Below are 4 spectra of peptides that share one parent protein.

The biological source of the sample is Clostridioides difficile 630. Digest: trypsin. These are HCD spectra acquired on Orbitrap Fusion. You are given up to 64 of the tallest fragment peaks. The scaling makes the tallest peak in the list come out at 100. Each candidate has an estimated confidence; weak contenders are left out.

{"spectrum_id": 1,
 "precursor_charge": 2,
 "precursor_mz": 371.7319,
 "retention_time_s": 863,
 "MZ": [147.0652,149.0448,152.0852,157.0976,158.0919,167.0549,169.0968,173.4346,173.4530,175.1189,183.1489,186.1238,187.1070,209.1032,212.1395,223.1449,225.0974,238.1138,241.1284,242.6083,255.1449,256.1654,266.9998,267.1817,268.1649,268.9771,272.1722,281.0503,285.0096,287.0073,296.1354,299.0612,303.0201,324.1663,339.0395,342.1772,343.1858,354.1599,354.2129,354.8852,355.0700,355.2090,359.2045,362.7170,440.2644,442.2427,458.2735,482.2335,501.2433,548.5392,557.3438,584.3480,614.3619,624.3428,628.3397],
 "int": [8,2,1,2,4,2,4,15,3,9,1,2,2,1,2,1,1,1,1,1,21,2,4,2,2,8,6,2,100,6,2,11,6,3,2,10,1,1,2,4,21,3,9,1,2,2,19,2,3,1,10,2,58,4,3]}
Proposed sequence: KGVVSPR [0.99]
Assigned peaks: 614.3619 is y6, 255.1449 is y2-NH3, 458.2735 is y4, 342.1772 is y3-NH3, 557.3438 is y5, 175.1189 is y1, 359.2045 is y3, 272.1722 is y2, 158.0919 is y1-NH3, 169.0968 is b2-NH3, 268.1649 is b3-NH3, 256.1654 is internal-GVV, 186.1238 is b2, 267.1817 is b3-H2O, 440.2644 is y4-H2O

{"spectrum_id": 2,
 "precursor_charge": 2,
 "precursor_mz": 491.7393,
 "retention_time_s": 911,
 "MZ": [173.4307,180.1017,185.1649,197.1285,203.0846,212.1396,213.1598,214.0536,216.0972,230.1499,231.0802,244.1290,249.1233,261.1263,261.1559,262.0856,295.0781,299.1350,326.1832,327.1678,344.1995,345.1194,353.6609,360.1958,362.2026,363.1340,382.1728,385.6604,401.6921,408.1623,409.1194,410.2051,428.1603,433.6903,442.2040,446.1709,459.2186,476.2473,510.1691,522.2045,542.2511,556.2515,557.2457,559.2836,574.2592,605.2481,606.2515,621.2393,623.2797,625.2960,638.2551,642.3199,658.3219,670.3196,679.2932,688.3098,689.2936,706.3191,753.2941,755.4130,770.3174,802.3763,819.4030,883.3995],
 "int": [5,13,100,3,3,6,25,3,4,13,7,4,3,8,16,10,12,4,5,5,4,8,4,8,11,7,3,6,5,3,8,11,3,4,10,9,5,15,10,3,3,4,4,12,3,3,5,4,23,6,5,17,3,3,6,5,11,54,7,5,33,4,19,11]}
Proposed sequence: VLM[+15.9949]M[+15.9949]NTKN [0.99]
Assigned peaks: 185.1649 is a2, 706.3191 is y6-CH4SO, 770.3174 is y6, 213.1598 is b2, 623.2797 is y5, 819.4030 is y7-CH4SO, 261.1559 is y2, 476.2473 is y4, 230.1499 is internal-TK, 295.0781 is internal-M[+15.9949]M[+15.9949], 559.2836 is y5-CH4SO, 410.2051 is y7-CH4SO 2+, 362.2026 is y3, 883.3995 is y7, 510.1691 is internal-M[+15.9949]M[+15.9949]NT, 262.0856 is internal-M[+15.9949]N, 442.2040 is y7 2+, 360.1958 is b3, 409.1194 is internal-M[+15.9949]M[+15.9949]N, 261.1263 is internal-LM[+15.9949], 363.1340 is internal-M[+15.9949]NT, 753.2941 is y6-NH3, 212.1396 is internal-TK-H2O, 385.6604 is y6 2+, 606.2515 is y5-NH3, 459.2186 is y4-NH3, 353.6609 is y6-CH4SO 2+, 433.6903 is y7-NH3 2+, 244.1290 is y2-NH3, 216.0972 is internal-NT, 658.3219 is b6-CH4SO, 522.2045 is internal-LM[+15.9949]M[+15.9949]N, 408.1623 is internal-LM[+15.9949]M[+15.9949]

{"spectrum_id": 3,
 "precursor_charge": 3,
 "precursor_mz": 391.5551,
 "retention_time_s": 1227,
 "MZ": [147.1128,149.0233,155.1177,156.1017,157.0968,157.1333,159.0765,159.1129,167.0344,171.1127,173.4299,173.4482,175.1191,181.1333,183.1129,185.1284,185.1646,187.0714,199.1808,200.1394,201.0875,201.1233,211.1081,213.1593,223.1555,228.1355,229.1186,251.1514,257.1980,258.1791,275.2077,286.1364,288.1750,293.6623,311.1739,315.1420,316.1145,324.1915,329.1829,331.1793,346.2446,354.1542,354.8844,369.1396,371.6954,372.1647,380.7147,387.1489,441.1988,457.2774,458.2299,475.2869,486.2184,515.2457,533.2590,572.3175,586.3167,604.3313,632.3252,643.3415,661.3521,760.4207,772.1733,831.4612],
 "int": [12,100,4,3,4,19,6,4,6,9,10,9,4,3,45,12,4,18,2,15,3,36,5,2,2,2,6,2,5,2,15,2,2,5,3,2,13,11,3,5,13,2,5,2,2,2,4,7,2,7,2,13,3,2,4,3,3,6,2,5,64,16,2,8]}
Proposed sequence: EVLAVGEEAKK [0.99]
Assigned peaks: 661.3521 is y6, 201.1233 is a2, 760.4207 is y7, 275.2077 is y2, 316.1145 is internal-GEE, 346.2446 is y3, 475.2869 is y4, 147.1128 is y1, 324.1915 is b3-H2O, 831.4612 is y8, 387.1489 is internal-GEEA, 457.2774 is y4-H2O, 229.1186 is b2, 604.3313 is y5, 643.3415 is y6-H2O, 211.1081 is b2-H2O, 331.1793 is y6 2+, 257.1980 is y2-H2O, 293.6623 is y5-H2O 2+, 380.7147 is y7 2+, 329.1829 is internal-EAK, 586.3167 is y5-H2O, 311.1739 is internal-EAK-H2O, 228.1355 is internal-AVG, 258.1791 is y2-NH3

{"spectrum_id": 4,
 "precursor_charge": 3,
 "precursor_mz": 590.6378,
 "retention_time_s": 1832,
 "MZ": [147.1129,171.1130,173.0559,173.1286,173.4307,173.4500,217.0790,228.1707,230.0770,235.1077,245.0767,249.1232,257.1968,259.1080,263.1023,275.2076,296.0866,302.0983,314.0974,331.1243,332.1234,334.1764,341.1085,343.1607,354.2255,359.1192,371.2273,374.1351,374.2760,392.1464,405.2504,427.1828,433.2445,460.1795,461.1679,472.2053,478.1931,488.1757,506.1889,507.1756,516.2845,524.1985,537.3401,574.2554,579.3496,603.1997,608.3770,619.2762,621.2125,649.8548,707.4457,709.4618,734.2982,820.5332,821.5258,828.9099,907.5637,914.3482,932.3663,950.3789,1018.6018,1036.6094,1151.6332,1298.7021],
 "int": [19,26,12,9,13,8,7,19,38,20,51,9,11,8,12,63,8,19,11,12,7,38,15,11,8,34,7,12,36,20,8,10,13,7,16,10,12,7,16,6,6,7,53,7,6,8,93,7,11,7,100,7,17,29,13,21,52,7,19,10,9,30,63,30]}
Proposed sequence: IGGDEFDESIVAYVKK [0.99]
Assigned peaks: 707.4457 is y6, 608.3770 is y5, 275.2076 is y2, 1151.6332 is y10, 537.3401 is y4, 907.5637 is y8, 245.0767 is internal-DE, 230.0770 is internal-GGD, 334.1764 is internal-VAY, 374.2760 is y3, 359.1192 is internal-GGDE, 1036.6094 is y9, 1298.7021 is y11, 820.5332 is y7, 171.1130 is b2, 828.9099 is y15 2+, 392.1464 is internal-DEF, 235.1077 is internal-AY, 147.1129 is y1, 228.1707 is internal-VK, 932.3663 is b9-H2O, 302.0983 is internal-GDE, 734.2982 is b7, 433.2445 is internal-VAYV, 374.1351 is internal-DEF-H2O, 173.0559 is internal-GD, 263.1023 is internal-FD, 257.1968 is y2-H2O, 343.1607 is b4, 472.2053 is b5, 950.3789 is b9, 1018.6018 is y9-H2O, 354.2255 is y6 2+, 649.8548 is y11 2+, 619.2762 is b6, 371.2273 is internal-SIVA, 507.1756 is internal-DEFD

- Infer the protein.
  Cell shape-determining protein MreB (mreB2, Q18B05).

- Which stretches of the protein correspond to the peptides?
  EVLAVGEEAKK (56-66), KGVVSPR (107-113), IGGDEFDESIVAYVKK (193-208), VLMMNTKN (346-353).

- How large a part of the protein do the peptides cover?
  12% coverage, from 42 of 353 residues.